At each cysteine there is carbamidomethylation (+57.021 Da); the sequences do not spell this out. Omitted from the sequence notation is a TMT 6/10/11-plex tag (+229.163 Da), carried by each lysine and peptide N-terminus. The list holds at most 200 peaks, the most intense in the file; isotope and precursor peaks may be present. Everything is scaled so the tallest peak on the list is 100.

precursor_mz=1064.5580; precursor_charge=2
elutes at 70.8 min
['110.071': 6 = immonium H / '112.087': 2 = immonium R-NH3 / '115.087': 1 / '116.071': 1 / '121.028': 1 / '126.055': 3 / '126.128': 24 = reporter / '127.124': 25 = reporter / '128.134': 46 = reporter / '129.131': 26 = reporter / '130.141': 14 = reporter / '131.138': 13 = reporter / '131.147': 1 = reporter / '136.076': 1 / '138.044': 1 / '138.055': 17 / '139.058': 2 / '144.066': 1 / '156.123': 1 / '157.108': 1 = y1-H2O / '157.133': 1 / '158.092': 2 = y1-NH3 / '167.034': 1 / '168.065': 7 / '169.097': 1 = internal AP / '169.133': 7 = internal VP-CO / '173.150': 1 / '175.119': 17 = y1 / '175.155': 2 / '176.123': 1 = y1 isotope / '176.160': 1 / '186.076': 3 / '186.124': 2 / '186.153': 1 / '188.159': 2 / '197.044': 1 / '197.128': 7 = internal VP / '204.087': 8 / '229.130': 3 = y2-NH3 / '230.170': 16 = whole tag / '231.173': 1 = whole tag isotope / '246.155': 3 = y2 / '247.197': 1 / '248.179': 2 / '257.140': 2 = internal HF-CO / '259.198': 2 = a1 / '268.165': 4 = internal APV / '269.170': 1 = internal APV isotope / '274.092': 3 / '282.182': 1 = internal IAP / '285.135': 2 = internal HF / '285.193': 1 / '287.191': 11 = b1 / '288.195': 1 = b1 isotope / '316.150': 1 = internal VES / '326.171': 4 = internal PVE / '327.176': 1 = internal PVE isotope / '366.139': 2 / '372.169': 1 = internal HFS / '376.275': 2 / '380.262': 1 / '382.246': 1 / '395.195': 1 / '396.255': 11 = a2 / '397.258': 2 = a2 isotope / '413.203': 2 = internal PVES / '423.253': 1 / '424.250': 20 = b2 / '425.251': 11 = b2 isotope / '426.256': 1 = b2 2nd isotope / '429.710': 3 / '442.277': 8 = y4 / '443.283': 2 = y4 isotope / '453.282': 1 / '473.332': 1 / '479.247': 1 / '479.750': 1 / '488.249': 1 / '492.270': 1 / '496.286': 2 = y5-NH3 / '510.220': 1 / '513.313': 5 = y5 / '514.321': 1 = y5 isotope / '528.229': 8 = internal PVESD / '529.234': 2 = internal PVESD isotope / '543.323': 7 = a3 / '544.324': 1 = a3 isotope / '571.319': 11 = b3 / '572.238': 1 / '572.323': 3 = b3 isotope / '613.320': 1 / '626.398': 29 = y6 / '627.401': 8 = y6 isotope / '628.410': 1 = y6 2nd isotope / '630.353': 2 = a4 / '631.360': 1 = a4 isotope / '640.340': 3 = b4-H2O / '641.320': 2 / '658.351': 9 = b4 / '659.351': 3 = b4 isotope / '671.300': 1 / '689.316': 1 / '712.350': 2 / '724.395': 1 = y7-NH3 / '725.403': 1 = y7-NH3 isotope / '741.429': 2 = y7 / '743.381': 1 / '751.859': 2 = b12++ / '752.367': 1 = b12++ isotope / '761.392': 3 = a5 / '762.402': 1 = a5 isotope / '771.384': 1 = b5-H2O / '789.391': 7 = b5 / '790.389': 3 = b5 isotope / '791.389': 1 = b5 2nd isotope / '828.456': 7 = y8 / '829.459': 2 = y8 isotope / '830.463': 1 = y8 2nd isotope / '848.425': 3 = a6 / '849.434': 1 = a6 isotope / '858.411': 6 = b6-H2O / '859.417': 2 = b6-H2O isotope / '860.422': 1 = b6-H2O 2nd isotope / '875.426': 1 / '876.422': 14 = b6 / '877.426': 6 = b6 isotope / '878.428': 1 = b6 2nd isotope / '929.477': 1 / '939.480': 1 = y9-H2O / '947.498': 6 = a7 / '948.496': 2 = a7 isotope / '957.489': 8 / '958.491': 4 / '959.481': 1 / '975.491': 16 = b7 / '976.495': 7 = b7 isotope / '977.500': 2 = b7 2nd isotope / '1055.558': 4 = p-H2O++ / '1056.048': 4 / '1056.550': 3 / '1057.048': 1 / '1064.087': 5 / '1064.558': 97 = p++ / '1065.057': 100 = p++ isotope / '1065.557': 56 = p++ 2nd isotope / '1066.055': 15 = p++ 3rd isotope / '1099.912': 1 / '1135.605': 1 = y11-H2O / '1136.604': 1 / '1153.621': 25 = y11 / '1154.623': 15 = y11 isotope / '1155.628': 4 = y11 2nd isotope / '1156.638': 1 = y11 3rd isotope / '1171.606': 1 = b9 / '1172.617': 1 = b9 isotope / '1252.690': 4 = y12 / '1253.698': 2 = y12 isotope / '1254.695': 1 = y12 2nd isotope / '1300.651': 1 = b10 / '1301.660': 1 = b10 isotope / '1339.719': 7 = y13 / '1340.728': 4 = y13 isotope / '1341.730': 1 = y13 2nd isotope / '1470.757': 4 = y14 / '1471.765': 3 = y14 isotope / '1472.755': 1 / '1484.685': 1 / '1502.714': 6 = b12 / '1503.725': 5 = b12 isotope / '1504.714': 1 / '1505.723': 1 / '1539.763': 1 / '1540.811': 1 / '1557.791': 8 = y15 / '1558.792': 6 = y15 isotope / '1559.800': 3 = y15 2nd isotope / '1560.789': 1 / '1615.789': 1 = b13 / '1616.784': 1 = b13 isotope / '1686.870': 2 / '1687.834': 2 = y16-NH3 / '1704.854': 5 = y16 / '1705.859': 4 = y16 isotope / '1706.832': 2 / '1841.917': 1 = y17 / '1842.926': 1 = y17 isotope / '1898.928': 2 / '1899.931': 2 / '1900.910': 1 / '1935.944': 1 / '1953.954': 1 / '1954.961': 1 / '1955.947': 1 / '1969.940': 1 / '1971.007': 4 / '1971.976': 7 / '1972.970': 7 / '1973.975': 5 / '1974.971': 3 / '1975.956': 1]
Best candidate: GHFSMSVPVESDIAPVAR
Estimated confidence: 99%
Modified residues: only the fixed ones | Molecular formula: C91[13C]4H151N24[15N]O28S | Error: +1.4 ppm | Share of listed intensity explained: 84% | Backbone bonds with an ion: 15 of 17 | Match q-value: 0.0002

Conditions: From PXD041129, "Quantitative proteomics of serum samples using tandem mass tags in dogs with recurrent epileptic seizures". The sample comes from Canis lupus. Serum proteomes of dogs were compared across four groups: healthy controls, idiopathic epilepsy with antiepileptic medication, idiopathic epilepsy without medication, and structural epilepsy. Samples were labeled with TMT six-plex and pooled with an internal standard. Cleavage enzyme: trypsin. Instrument | Q Exactive.